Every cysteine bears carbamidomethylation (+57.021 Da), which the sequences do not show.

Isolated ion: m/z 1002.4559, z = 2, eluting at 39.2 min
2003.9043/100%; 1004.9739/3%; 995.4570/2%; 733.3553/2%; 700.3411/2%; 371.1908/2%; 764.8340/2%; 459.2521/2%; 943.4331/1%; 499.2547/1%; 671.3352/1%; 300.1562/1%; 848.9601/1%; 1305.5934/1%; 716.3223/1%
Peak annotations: 300.1562 [b3], 371.1908 [b4], 716.3223 [y6-NH3], 733.3553 [y6], 995.4570 [b9-H2O], 1305.5934 [y10], 2003.9043 [prec]
Proposed sequence: DLAAAQEQWEEDSKNNR (fairly high)
Modified residues: none; Chemical formula: C82H126N26O33; Precursor error: -0.4 ppm; Share of listed intensity explained: 89%; Cleavages seen: 4 of 16; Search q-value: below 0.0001; Source protein: ATP-dependent Clp protease ATP-binding subunit ClpC (SAMN05444388_105331, A0A1M5PDC3); Position in protein: 482-498; Neutral mass: 2002.897 Da; Stretches of unproven order: D1-A3, A5-E7, Q8-E11, D12-R17

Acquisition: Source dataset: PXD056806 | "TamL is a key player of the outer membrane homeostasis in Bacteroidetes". The sample was sourced from Flavobacterium johnsoniae. Recorded for this sample: medium: CYE medium. Digested with trypsin. Spectra from timsTOF Pro.